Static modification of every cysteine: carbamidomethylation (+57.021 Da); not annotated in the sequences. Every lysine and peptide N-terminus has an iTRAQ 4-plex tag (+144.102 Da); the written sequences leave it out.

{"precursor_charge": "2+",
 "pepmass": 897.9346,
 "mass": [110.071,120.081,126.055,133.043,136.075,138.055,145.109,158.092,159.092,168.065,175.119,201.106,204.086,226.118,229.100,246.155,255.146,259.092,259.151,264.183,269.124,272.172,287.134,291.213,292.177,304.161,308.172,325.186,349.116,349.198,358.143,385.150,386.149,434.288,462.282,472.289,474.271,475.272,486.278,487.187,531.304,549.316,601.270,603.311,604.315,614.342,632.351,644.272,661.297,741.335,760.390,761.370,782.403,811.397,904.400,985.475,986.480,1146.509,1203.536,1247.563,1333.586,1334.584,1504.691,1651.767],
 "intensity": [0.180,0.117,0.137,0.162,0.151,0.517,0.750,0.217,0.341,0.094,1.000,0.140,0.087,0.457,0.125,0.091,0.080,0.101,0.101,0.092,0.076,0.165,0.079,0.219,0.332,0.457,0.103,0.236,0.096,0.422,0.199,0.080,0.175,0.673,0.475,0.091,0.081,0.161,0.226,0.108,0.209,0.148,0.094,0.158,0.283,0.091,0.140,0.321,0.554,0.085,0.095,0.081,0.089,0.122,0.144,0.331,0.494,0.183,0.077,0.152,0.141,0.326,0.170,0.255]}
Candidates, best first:
1. FGISTCPQVPMEER | 99%
Elemental formula: C74[13C]3H123N20[15N]O24S2
Calculated monoisotopic mass: 1793.8562 Da
Mass error: -0.9 ppm
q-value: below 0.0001
Explained peaks:
120.081  F immonium
133.043  C(cam) immonium
145.109  intact tag
158.092  y1-17
175.119  y1
201.106  internal PM-28
226.118  internal PQ
229.100  internal PM
259.092  internal EE
264.183  a1
287.134  y2-17
292.177  b1
304.161  y2
325.186  internal PQV
349.116  internal STC
349.198  b2
358.143  internal PME
386.149  internal CPQ
434.288  a3
462.282  b3
487.187  internal PMEE
531.304  b4-18
549.316  b4
632.351  b5-18
644.272  y5-17
661.297  y5
985.475  y8
1333.586  y11

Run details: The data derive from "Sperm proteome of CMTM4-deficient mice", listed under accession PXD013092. The biological source of the sample is Mus musculus. Cmtm4 knockout mice made by CRISPR-Cas9 show male infertility. Sperm proteins from pooled knockout and wild-type mice were compared by iTRAQ-labelled quantitative proteomics. The sample: material: sperm; itraq mix: Cmtm4 knockout and wild type. Digestion was done with trypsin. Data acquired on Q Exactive.